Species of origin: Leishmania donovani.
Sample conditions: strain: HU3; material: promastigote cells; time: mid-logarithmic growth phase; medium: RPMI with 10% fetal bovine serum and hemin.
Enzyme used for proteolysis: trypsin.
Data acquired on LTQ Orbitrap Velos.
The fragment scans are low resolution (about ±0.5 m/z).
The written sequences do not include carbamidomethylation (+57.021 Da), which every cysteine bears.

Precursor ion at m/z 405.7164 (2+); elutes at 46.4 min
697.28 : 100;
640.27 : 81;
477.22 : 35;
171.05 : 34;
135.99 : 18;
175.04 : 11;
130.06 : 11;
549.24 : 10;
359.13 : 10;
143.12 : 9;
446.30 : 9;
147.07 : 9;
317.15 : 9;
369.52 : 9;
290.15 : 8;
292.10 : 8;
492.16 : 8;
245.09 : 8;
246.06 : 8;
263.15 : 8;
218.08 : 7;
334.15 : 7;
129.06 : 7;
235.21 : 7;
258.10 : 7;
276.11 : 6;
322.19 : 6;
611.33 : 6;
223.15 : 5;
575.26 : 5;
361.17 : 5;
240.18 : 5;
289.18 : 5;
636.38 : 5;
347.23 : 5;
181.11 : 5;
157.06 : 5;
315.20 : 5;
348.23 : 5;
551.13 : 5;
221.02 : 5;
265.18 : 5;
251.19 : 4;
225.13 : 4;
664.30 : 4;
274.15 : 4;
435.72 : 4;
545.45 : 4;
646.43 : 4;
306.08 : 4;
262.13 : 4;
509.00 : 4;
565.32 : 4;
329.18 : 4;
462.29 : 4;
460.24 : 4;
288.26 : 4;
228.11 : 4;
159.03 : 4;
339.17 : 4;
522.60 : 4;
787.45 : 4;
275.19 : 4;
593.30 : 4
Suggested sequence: LGYCVAK 99%
Modified residues: only the fixed ones; Precursor mass error: +9.5 ppm; Explained intensity: 56%; Bond coverage: 6 of 6; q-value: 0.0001; Source protein: Ribonucleoprotein p18, mitochondrial, putative (CGC20_30055, A0A3S7WTC4); Organism: Leishmania donovani; Neutral mass: 809.418 Da
Peak identities: 129.06 -> y1-H2O, 130.06 -> y1-NH3, 135.99 -> immonium Y, 143.12 -> a2, 147.07 -> y1, 171.05 -> b2, 218.08 -> y2, 306.08 -> a3, 317.15 -> y3, 334.15 -> b3, 477.22 -> y4, 575.26 -> b5-H2O, 593.30 -> b5, 640.27 -> y5, 664.30 -> b6, 697.28 -> y6